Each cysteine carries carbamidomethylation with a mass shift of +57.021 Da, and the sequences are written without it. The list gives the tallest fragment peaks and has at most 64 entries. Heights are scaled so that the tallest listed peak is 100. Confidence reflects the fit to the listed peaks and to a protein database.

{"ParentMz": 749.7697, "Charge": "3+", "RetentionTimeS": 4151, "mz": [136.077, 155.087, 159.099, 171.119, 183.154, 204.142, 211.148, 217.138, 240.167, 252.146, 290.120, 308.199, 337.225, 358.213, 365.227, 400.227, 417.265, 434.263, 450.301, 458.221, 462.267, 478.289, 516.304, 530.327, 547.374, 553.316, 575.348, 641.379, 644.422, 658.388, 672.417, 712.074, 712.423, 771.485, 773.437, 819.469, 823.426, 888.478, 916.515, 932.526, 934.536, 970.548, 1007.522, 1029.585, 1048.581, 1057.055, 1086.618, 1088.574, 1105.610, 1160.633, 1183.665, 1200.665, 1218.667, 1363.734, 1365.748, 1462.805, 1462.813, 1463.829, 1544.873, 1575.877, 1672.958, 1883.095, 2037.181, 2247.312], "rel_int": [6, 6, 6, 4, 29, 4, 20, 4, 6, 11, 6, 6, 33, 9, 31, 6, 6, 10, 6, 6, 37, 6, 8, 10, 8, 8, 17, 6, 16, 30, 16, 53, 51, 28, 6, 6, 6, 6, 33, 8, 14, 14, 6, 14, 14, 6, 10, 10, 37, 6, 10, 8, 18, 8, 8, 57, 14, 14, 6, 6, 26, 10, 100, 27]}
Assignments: y3 = 417.265, y5 = 658.388, y6 = 771.485, y7 = 934.536, y8 = 1048.581, y9 = 1105.610, y9²⁺ = 553.316, y11 = 1365.748, y12 = 1462.813, y13 = 1575.877, y14 = 1672.958, y16 = 1883.095, y17²⁺ = 970.548, y18 = 2037.181, y19³⁺ = 712.074, b3 = 308.199, b5 = 462.267, b6 = 575.348, b7 = 672.417, y3-NH3 = 400.227, y5-NH3 = 641.379, y9-NH3 = 1088.574, int. LPF = 358.213, Imm-Y = 136.077, y12 13C = 1463.829
Call: LPPGPIPLPFIGNYLQLNRK 0.99
Mass error: -3.0 ppm
Bonds covered: 15 of 19
Order not shown by the fragments: F10-I11, Q16-L17, N18-K20

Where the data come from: Protease for the digest: trypsin.